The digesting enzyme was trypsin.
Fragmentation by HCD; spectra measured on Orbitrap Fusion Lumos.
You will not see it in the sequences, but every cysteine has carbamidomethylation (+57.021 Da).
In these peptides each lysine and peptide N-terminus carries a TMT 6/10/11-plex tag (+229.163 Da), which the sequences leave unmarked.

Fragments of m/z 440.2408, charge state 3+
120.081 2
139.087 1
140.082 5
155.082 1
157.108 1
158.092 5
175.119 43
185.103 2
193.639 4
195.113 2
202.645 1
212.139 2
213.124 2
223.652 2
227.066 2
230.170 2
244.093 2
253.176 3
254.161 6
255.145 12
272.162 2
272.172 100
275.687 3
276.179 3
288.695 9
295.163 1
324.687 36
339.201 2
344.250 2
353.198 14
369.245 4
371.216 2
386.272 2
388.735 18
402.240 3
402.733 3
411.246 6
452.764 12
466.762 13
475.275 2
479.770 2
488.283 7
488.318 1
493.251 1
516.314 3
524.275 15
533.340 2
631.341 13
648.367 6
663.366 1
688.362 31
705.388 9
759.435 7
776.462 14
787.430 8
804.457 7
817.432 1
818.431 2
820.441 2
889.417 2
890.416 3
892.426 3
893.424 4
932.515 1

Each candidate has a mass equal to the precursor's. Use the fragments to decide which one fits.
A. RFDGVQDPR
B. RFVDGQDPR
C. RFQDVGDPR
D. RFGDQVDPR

A, i.e. RFDGVQDPR.

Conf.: 99%
Assignments: 120.081 (imm(F)) | 157.108 (y1-18) | 158.092 (y1-17) | 175.119 (y1) | 193.639 (b1^2) | 230.170 (cleaved tag) | 244.093 (QD internal) | 254.161 (y2-18) | 255.145 (y2-17) | 272.172 (y2) | 324.687 (b3^2) | 353.198 (b4^2) | 386.272 (b1) | 402.733 (b5^2) | 466.762 (b6^2) | 516.314 (b2-17) | 524.275 (b7^2) | 533.340 (b2) | 631.341 (b3-17) | 648.367 (b3) | 688.362 (b4-17) | 705.388 (b4) | 776.462 (a5) | 787.430 (b5-17) | 804.457 (b5) | 932.515 (b6)